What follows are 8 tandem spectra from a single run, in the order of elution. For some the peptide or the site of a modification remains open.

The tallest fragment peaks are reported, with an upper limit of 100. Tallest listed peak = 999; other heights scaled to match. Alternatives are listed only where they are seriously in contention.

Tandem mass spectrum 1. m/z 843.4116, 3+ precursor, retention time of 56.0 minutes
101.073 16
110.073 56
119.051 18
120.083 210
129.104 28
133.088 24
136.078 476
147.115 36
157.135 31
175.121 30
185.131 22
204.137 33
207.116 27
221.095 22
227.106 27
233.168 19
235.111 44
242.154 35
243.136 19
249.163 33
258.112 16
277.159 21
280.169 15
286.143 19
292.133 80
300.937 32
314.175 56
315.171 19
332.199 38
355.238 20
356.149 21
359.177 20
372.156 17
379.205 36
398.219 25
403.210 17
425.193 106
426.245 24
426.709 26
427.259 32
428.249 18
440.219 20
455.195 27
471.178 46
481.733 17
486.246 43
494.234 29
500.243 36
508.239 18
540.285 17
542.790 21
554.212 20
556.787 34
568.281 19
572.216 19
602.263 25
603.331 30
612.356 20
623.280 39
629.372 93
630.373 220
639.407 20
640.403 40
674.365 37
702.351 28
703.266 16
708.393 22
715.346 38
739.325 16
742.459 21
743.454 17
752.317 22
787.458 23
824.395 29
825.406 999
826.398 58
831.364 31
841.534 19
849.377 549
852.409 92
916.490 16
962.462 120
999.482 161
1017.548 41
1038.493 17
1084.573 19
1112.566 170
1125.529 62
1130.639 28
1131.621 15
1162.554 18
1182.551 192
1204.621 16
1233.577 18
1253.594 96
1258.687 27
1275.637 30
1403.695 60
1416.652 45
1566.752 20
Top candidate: FLHPN[+0.9840]GNAFIYAGYLPEEDTMK
Chance of being right: 75%
Alternative assignments: FLHPNGN[+0.9840]AFIYAGYLPEEDTMK (prob. 15%)
Protein: Uncharacterized protein (CKN69_07385, A0A2R8A3B3)
Measured neutral mass: 2527.213 Da
Ions assigned, assuming the first: y1 = 147.115 | y3 = 379.205 | y4 = 494.234 | y5 = 623.280 | y6 = 752.317 | y7 = 849.377 | y7++ = 425.193 | y8 = 962.462 | y8++ = 481.733 | y9 = 1125.529 | y10 = 1182.551 | y11 = 1253.594 | y12 = 1416.652 | b3 = 398.219 | b8 = 852.409 | b8++ = 426.709 | b9 = 999.482 | b9++ = 500.243 | b10 = 1112.566 | b10++ = 556.787 | b11 = 1275.637 | b13 = 1403.695 | b13++ = 702.351 | b14 = 1566.752 | y1-H2O = 129.104 | y7-H2O = 831.364 | a2 = 233.168 | a10 = 1084.573 | int(YA-CO) = 207.116 | int(GY) = 221.095 | int(PE) = 227.106 | int(YA) = 235.111 | int(IY-CO) = 249.163 | int(IY) = 277.159 | int(YAG) = 292.133 | int(AFI) = 332.199 | int(PEE) = 356.149 | int(YAGY) = 455.195 | int(PEED) = 471.178 | int(PN[+0.9840]GNAF) = 602.263 | int(PEEDTM) = 703.266 | Imm-H = 110.073 | Imm-F = 120.083 | Imm-Y = 136.078

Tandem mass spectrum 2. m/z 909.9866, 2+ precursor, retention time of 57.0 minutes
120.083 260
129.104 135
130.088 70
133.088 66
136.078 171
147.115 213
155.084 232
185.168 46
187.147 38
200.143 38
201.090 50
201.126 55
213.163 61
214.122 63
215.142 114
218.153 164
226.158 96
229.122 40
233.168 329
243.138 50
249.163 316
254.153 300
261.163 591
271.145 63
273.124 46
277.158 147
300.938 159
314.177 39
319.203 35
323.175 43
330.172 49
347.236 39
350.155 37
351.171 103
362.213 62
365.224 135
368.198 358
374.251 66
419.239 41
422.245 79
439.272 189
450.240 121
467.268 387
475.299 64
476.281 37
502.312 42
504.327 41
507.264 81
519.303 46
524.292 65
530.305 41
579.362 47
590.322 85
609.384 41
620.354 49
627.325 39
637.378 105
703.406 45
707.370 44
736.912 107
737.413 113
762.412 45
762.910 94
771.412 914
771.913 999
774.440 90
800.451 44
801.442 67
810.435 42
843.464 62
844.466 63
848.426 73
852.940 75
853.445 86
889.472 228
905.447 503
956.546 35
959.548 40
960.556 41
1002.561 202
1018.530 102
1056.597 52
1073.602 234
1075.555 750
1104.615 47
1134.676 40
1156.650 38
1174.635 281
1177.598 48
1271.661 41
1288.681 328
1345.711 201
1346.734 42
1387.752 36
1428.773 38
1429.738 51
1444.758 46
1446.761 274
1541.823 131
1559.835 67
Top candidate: IYPGVN[-17.0265]VGIGGDDTLFAK
Chance of being right: 35%
Measured neutral mass: 1817.959 Da
Ions assigned: y1 = 147.115 | y2 = 218.153 | y3 = 365.224 | y5 = 579.362 | y16++ = 771.913 | y17++ = 853.445 | b2 = 277.158 | b5 = 530.305 | b6 = 627.325 | y1-H2O = 129.104 | y1-NH3 = 130.088 | y2-H2O = 200.143 | y2-NH3 = 201.126 | y8-H2O = 848.426 | y9-H2O = 905.447 | y10-H2O = 1018.530 | y11-H2O = 1075.555 | y12-H2O = 1174.635 | a2 = 249.163 | a5 = 502.312 | int(PGV) = 254.153 | int(DTL) = 330.172 | int(PGVN[-17.0265]) = 351.171 | int(TLF) = 362.213 | int(PGVN[-17.0265]V) = 450.240 | int(PGVN[-17.0265]VG) = 507.264 | Imm-F = 120.083 | Imm-Y = 136.078

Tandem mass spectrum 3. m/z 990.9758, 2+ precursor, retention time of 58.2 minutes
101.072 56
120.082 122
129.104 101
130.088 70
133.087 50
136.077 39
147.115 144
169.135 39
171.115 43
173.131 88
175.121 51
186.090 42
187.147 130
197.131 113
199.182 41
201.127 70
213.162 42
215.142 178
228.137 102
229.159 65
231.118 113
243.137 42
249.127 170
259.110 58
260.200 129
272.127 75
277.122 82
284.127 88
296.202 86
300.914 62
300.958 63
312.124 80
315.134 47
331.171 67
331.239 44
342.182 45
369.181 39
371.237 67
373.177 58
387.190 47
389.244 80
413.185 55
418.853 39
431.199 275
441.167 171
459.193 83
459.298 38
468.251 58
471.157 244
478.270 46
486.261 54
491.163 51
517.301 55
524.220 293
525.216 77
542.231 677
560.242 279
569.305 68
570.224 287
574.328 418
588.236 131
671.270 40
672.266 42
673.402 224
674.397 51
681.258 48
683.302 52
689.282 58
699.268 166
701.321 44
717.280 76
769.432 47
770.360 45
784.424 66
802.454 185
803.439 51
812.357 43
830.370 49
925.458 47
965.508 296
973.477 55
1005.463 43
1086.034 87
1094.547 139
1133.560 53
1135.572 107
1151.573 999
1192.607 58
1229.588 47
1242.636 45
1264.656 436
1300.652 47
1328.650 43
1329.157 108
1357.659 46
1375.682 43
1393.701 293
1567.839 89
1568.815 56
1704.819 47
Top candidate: EFN[-17.0265]DVELGEYEVGQEIK
Chance of being right: 75%
Measured neutral mass: 1979.937 Da
Ions assigned: y1 = 147.115 | y2 = 260.200 | y3 = 389.244 | y4 = 517.301 | y5 = 574.328 | y6 = 673.402 | y8 = 965.508 | y9 = 1094.547 | y10 = 1151.573 | y11 = 1264.656 | y12 = 1393.701 | y15 = 1704.819 | b2 = 277.122 | b5 = 588.236 | b6 = 717.280 | b7 = 830.370 | y1-H2O = 129.104 | y1-NH3 = 130.088 | y3-H2O = 371.237 | y7-H2O = 784.424 | y10-H2O = 1133.560 | y12-H2O = 1375.682 | b2-H2O = 259.110 | b4-H2O = 471.157 | b5-H2O = 570.224 | b6-H2O = 699.268 | b7-H2O = 812.357 | a2 = 249.127 | a5 = 560.242 | a6 = 689.282 | int(LG) = 171.115 | int(GQ) = 186.090 | int(EL-CO) = 215.142 | int(EL) = 243.137 | int(N[-17.0265]DV) = 312.124 | int(GQE) = 315.134 | int(N[-17.0265]DVE) = 441.167 | int(FN[-17.0265]DV) = 459.193 | Imm-Q = 101.072 | Imm-F = 120.082 | Imm-Y = 136.077

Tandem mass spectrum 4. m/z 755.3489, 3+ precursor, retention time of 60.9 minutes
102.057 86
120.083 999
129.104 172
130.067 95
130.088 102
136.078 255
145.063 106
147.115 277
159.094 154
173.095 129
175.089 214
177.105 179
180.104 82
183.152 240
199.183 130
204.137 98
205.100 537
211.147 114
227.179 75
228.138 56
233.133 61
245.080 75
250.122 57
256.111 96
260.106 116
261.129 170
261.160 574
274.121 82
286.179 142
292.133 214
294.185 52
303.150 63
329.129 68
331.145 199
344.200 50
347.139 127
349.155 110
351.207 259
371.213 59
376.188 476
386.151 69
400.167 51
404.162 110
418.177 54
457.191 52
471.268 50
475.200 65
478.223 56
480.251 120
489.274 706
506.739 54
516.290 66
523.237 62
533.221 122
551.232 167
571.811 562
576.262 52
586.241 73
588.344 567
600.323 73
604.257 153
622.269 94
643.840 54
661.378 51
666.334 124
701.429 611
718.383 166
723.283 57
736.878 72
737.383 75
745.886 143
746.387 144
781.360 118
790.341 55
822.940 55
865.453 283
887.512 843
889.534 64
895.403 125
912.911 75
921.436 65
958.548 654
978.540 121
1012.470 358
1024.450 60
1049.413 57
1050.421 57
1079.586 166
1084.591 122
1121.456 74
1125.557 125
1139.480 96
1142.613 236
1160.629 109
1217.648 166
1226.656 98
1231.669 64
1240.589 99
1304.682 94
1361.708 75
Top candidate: YPIISIEDGLDENDWEGFK and an aluminium ion in place of three protons (+23.958 Da), position not fixed by the fragments
Chance of being right: 75%
Measured neutral mass: 2263.025 Da
Ions assigned: y1 = 147.115 | y2 = 294.185 | y3 = 351.207 | y4 = 480.251 | y5 = 666.334 | y6 = 781.360 | y7 = 895.403 | y8 = 1024.450 | y9 = 1139.480 | b2 = 261.129 | b9 = 1012.470 | b10 = 1125.557 | b11 = 1240.589 | y1-H2O = 129.104 | y1-NH3 = 130.088 | a2 = 233.133 | Imm-E = 102.057 | Imm-F = 120.083 | Imm-Y = 136.078 | Imm-W = 159.094

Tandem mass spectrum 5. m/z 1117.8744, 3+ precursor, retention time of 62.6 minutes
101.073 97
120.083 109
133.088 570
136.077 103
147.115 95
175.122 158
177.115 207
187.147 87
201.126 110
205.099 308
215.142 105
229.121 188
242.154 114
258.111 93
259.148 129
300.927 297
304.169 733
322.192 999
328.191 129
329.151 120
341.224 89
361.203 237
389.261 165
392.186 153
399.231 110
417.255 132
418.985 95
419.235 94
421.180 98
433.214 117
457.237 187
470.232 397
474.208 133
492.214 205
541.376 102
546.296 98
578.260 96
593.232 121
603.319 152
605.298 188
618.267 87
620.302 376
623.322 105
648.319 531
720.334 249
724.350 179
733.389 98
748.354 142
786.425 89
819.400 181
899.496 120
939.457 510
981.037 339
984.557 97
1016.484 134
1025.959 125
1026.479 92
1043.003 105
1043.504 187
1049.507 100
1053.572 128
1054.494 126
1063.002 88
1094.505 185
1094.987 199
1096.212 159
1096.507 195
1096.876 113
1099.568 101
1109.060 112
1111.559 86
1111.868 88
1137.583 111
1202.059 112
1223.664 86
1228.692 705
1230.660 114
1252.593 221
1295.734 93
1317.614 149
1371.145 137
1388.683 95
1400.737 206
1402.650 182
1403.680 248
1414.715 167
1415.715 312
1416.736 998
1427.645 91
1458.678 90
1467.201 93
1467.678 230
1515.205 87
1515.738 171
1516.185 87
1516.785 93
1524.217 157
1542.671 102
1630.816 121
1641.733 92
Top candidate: FGVIEGLMTTIHAYTGDQ[+0.9840]M[+15.9949]TLDGPHPGGDFR selected as M+1
Chance of being right: 55%
Alternative assignments: FGVIEGLMTTIHAYTGDQM[+15.9949]TLDGPHPGGDFR selected as M+2 (prob. 35%)
Protein: Glyceraldehyde-3-phosphate dehydrogenase (gap, A0A2R7ZY66)
Measured neutral mass: 3350.601 Da (M+1 peak)
Ions assigned, assuming the first: y1 = 175.122 | y2 = 322.192 | y6 = 648.319 | y9 = 939.457 | y9++ = 470.232 | y10 = 1054.494 | y20++ = 1094.987 | y22++ = 1202.059 | y27++ = 1467.678 | y28++ = 1524.217 | y28+++ = 1016.484 | y29+++ = 1049.507 | b2 = 205.099 | b3 = 304.169 | b4 = 417.255 | b5 = 546.296 | b6 = 603.319 | b29++ = 1515.205 | y15-H2O = 1641.733 | y27-H2O++ = 1458.678 | a4 = 389.261 | prec-NH3+++ = 1111.868 | int(GVIE) = 399.231 | int(PGGDF) = 474.208 | Imm-F = 120.083 | Imm-Y = 136.077

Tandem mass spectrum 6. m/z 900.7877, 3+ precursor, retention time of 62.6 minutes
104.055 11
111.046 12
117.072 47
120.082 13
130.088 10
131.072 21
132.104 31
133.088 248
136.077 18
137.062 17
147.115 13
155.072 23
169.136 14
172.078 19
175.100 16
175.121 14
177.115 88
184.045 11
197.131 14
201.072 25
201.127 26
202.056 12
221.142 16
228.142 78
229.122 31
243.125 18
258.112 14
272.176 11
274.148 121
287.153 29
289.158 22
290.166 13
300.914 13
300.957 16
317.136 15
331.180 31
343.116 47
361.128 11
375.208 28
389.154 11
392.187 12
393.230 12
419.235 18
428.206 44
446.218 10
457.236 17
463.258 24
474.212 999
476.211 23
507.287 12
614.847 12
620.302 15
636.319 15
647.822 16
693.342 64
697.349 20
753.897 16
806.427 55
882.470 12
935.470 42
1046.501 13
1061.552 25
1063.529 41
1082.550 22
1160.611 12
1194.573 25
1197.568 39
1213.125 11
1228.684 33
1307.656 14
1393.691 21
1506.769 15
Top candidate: VDNFLN[+0.9840]HQIDPVLMQEIGNEFAR
Chance of being right: 70%
Alternative assignments: VDN[+0.9840]FLNHQIDPVLMQEIGNEFAR (prob. 15%); VDNFLNHQ[+0.9840]IDPVLMQEIGNEFAR (prob. 5%)
Protein: Xanthine phosphoribosyltransferase (xpt, A0A7Z8G5F6)
Measured neutral mass: 2699.341 Da
Ions assigned, assuming the first: y1 = 175.121 | y3 = 393.230 | y5 = 636.319 | y6 = 693.342 | y7 = 806.427 | y8 = 935.470 | y9 = 1063.529 | y10 = 1194.573 | y11 = 1307.656 | b9 = 1082.550 | b10 = 1197.568 | b11++ = 647.822 | b12 = 1393.691 | b12++ = 697.349 | b13 = 1506.769 | b13++ = 753.897 | y9-NH3 = 1046.501 | Imm-M = 104.055 | Imm-F = 120.082

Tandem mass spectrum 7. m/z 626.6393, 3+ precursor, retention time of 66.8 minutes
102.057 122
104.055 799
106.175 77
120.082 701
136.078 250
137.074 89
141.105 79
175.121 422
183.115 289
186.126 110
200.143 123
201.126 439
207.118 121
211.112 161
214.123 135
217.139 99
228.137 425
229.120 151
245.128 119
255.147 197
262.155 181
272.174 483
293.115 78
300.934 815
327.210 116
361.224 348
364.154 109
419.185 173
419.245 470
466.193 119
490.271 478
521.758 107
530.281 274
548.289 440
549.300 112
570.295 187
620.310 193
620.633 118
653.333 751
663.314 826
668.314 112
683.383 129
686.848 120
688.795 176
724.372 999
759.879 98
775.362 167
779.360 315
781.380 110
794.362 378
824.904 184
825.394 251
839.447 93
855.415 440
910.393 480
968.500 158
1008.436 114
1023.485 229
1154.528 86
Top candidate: EVVNEIAMLMAYEVSR with an aluminium ion in place of three protons (+23.958 Da) (unlocalised)
Chance of being right: 90%
Measured neutral mass: 1876.896 Da
Ions assigned: y1 = 175.121 | y2 = 262.155 | y3 = 361.224 | y4 = 490.271 | y5 = 653.333 | y6 = 724.372 | y7 = 855.415 | y8 = 968.500 | y14++ = 825.394 | b2 = 229.120 | b7 = 779.360 | b9 = 1023.485 | b10 = 1154.528 | y2-NH3 = 245.128 | b2-H2O = 211.112 | a1 = 102.057 | a2 = 201.126 | prec-H2O+++ = 620.633 | int(VN-CO) = 186.126 | int(VN) = 214.123 | int(YE) = 293.115 | int(AYE) = 364.154 | int(VVNE[+23.9581]) = 466.193 | Imm-M = 104.055 | Imm-Y = 136.078

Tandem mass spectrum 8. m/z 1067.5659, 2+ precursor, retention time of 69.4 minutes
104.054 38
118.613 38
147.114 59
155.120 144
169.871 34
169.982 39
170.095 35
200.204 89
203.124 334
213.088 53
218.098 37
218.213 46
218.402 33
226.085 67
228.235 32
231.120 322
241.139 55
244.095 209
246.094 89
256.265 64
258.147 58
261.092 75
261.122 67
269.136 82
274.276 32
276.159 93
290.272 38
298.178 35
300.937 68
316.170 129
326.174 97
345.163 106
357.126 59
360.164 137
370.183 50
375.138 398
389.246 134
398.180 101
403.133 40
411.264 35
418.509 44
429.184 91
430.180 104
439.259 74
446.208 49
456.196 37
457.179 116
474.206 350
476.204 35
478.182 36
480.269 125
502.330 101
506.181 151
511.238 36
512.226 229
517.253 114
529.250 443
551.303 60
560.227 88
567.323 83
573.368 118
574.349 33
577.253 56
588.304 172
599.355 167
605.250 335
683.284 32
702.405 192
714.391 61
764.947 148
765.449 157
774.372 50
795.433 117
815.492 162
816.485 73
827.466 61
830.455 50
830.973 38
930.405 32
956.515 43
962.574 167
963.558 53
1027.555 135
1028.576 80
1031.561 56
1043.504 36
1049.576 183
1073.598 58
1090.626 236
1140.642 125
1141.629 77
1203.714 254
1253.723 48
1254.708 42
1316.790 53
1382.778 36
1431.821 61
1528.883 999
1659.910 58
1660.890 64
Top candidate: VMENMPDIIQFIEALIEK selected as M+1
Chance of being right: 99%
Modifications: none
Intensity explained: 59%
Protein: Cysteine--tRNA ligase (cysS, A0A2R7ZQV7)
Measured neutral mass: 2133.117 Da (M+1 peak)
Ions assigned: y1 = 147.114 | y2 = 276.159 | y3 = 389.246 | y4 = 502.330 | y5 = 573.368 | y6 = 702.405 | y7 = 815.492 | y8 = 962.574 | y9 = 1090.626 | y10 = 1203.714 | y11 = 1316.790 | y12 = 1431.821 | y13 = 1528.883 | y13++ = 764.947 | y14 = 1659.910 | y14++ = 830.455 | b2 = 231.120 | b3 = 360.164 | b4 = 474.206 | b5 = 605.250 | b8 = 930.405 | b9 = 1043.504 | y2-H2O = 258.147 | y9-NH3 = 1073.598 | b4-H2O = 456.196 | b4-NH3 = 457.179 | a2 = 203.124 | a5 = 577.253 | int(PD) = 213.088 | int(NM-CO) = 218.098 | int(EN-H2O) = 226.085 | int(EN) = 244.095 | int(NM) = 246.094 | int(ME) = 261.092 | int(PDI) = 326.174 | int(MEN-H2O) = 357.126 | int(MEN) = 375.138 | int(PDII) = 439.259 | int(MENM) = 506.181 | int(PDIIQ) = 567.323 | int(PDIIQF) = 714.391 | Imm-M = 104.054 | y13++ iso1 = 765.449

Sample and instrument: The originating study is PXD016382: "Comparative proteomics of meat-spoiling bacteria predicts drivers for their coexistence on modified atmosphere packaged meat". The sample: material: bacterial cells; medium: meat simulation medium; time: exponential growth phase. Digestion protease: trypsin. Precursors were fragmented using HCD; instrument: Q Exactive HF-X.